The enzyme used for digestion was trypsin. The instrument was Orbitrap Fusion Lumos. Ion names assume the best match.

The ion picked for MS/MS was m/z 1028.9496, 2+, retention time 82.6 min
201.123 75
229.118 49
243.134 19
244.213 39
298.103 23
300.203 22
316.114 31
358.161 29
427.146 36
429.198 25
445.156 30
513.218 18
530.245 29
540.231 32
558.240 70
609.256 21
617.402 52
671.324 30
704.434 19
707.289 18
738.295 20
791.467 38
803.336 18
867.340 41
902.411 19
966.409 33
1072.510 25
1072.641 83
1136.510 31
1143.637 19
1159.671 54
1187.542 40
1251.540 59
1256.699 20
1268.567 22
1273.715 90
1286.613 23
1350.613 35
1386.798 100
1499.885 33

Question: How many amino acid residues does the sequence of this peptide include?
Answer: Residue count: 18.

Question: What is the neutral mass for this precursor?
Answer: 2055.885 Da, i.e. (m/z − 1.00728) × 2.

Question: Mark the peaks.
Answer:
609.256: y5
738.295: y6 +E
867.340: y7 +E
966.409: y8 +V
1136.510: y10 +GL
1251.540: y11 +D
1350.613: y12 +V
229.118: b2 +DL
358.161: b3 +E
707.289: b6 +SDF
803.336: y7-64
902.411: y8-64
1072.510: y10-64
1187.542: y11-64
1286.613: y12-64
201.123: a2

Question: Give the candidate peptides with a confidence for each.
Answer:
1) DLESDFVDGLVEEM[Oxidation]GEEK, 99%
Apparently also in the isolation window: EGEELIINSPAISSPIFLK (2+, m/z 1029.06): b3 316.114, b4 445.156, b5 558.240, y5 617.402, b6 671.324, y6 704.434, y7 791.467, y10 1072.641, y11 1159.671, y12 1273.715, y13 1386.798, y14 1499.885